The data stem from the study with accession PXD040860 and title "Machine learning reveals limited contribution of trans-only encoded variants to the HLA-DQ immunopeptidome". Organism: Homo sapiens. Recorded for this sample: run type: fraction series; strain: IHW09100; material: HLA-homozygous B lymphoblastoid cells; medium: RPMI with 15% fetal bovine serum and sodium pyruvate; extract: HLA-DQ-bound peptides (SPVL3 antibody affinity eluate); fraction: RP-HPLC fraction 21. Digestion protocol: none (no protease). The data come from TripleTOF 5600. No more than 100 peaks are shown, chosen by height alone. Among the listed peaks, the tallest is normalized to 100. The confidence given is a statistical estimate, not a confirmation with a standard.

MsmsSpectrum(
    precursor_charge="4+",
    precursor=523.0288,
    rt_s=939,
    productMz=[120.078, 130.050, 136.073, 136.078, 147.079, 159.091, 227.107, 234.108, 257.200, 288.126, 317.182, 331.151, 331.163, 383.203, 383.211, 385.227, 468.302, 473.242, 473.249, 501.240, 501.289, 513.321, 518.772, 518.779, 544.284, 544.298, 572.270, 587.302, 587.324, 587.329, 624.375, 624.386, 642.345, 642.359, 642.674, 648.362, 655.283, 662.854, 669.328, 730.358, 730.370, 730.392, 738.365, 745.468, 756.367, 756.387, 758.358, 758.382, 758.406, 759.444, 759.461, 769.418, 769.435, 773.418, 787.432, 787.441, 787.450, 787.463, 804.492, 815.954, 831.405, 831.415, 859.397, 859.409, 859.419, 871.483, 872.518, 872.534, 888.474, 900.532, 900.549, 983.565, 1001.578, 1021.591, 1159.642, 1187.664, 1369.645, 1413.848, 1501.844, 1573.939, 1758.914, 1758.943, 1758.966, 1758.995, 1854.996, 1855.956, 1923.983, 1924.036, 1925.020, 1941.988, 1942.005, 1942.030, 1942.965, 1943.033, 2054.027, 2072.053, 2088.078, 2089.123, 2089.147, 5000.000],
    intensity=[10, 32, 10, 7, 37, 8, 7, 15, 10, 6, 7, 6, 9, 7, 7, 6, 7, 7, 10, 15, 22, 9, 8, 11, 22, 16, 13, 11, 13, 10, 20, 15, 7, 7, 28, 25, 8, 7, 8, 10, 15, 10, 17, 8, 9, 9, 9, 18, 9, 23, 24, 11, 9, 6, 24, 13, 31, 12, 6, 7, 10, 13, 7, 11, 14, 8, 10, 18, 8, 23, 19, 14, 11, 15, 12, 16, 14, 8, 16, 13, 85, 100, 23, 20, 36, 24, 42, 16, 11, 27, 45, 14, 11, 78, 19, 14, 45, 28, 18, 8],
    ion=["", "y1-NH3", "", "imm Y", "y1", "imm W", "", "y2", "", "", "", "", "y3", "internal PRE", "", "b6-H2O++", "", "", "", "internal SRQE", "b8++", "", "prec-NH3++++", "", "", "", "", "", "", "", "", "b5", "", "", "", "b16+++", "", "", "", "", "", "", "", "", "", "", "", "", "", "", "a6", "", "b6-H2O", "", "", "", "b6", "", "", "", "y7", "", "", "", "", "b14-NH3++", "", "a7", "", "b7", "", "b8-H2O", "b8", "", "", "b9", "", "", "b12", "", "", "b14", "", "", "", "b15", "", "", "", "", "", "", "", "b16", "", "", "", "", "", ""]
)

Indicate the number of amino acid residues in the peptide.
Number of residues: 17.

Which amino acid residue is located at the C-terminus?
Glutamine, i.e. Q.

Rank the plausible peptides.
  LPREKYLTWASRQEPSQ, secure

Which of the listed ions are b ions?
b5, b6, b7, b8, b9, b12, b14, b15 and b16.

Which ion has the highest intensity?
The peak at m/z 1758.943 is assigned to b14, which represents the first 14 residues (LPREKYLTWASRQE), charge 1+.

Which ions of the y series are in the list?
y1, y2, y3 and y7.

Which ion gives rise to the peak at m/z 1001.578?
m/z 1001.578 is due to b8, that is, the first 8 residues (LPREKYLT), charge 1+.